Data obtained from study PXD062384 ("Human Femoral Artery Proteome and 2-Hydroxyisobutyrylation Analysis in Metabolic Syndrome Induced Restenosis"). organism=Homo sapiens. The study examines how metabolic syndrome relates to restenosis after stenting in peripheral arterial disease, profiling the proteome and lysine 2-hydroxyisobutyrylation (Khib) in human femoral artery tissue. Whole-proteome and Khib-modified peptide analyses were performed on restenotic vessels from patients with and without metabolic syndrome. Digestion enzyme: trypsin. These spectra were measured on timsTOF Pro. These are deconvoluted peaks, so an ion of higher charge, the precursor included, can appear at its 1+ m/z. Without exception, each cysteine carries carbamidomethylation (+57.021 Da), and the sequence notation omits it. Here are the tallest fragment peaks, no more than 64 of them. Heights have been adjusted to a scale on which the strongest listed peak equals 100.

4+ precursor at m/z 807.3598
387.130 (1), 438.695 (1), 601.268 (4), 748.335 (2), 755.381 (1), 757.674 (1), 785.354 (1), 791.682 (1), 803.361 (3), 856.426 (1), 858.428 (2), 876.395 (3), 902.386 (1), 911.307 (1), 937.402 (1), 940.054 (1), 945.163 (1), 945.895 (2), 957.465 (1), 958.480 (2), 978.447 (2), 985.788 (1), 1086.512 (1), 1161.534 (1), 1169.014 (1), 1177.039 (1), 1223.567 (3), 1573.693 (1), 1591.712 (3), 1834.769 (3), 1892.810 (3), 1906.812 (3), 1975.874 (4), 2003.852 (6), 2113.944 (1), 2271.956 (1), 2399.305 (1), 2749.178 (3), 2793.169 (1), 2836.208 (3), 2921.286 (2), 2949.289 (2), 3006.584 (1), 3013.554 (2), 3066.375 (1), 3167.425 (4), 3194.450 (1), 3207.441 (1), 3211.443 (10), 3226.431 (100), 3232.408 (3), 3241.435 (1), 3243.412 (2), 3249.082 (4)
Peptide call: CPETLFQPSFIGMESAGIHETTYNSIMK plus a calcium ion in place of two protons (+37.947 Da), site not determined - high
What each peak is: 387.13: b3 | 601.27: b5 | 748.34: b6 | 755.38: y6 | 856.43: y7 | 876.40: b7 | 957.47: y8 | 1086.51: y9 | 1223.57: y10 | 1906.81: y17 | 1975.87: a18 | 2003.85: b18 | 2749.18: b24 | 2836.21: b25 | 2921.29: a26 | 2949.29: b26 | 3066.38: y27 | 3226.43: precursor